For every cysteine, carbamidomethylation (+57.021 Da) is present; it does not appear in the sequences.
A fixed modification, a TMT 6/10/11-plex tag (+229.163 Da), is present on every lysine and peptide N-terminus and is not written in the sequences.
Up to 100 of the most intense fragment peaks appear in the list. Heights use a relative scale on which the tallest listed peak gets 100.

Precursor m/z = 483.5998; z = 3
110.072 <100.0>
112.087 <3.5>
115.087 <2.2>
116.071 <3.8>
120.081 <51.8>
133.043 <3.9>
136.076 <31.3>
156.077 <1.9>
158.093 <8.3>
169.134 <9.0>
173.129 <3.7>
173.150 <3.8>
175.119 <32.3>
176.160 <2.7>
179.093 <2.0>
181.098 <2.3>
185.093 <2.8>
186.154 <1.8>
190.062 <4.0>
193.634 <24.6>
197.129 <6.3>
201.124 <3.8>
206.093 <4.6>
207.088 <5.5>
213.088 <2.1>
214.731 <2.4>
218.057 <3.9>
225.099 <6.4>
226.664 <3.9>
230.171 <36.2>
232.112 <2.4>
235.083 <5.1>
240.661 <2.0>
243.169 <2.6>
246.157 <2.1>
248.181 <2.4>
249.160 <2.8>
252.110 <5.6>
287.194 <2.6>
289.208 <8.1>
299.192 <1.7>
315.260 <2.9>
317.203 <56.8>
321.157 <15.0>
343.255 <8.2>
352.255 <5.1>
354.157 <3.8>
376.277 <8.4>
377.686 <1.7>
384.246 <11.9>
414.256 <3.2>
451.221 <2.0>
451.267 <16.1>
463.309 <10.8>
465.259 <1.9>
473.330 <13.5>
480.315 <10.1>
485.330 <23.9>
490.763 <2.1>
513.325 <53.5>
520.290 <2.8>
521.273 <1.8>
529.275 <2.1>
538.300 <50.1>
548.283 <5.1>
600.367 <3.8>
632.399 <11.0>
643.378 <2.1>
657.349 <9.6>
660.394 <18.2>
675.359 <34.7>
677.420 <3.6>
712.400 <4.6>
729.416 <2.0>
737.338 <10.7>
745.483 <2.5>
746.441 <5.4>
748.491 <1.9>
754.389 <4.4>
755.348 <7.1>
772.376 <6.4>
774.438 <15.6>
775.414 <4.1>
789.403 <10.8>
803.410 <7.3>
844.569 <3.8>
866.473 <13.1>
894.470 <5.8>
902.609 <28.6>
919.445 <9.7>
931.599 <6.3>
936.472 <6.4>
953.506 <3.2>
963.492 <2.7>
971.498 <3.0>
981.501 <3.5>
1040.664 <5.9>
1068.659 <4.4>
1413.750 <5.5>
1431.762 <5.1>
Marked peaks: 175.119 [y1]; 451.267 [y3]; 538.300 [y4]; 675.359 [y5]; 789.403 [y6]; 936.472 [y7]; 317.203 [b1]; 414.256 [b2]; 513.325 [b3]; 660.394 [b4]; 774.438 [b5]; 158.093 [y1-17]; 321.157 [y2-17]; 520.290 [y4-18]; 521.273 [y4-17]; 657.349 [y5-18]; 772.376 [y6-17]; 919.445 [y7-17]; 894.470 [b6-17]; 981.501 [b7-17]; 490.763 [b7-18(2+)]; 289.208 [a1]; 485.330 [a3]; 632.399 [a4]; 746.441 [a5]; 169.134 [internal PV-28]; 173.129 [internal SL-28]; 197.129 [internal PV]; 201.124 [internal SL]; 207.088 [internal HS-18]; 225.099 [internal HS]; 252.110 [internal NH]; 110.072 [Imm-H]; 112.087 [Imm-R-17]; 120.081 [Imm-F]; 136.076 [Imm-Y]; 230.171 [whole tag]
Candidates, best first:
1. SPVFNHSLYR - very high, 99%
Backbone bonds with an ion: 8 of 9; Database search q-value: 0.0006; Source protein: Mediator of RNA polymerase II transcription subunit 15 (MED15, Q96RN5); Position in protein: 631-640; Precursor neutral mass: 1447.778 Da

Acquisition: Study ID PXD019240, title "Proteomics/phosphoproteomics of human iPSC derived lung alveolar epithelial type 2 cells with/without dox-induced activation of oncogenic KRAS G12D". The material is from Homo sapiens. Sample conditions: strain: iPSC line with NKX2-1 GFP and SFTPC tdTomato reporters; material: iPSC-derived alveolar epithelial type 2 cells; genotype: doxycycline-inducible KRAS G12D in AAVS1; extract: whole proteome; tmt mix: doxycycline vs vehicle. Peptides were generated by digestion with trypsin. Note that the instrument was Q Exactive HF-X. Multiply charged fragments may be listed at their singly charged m/z, since the data were charge-deconvoluted.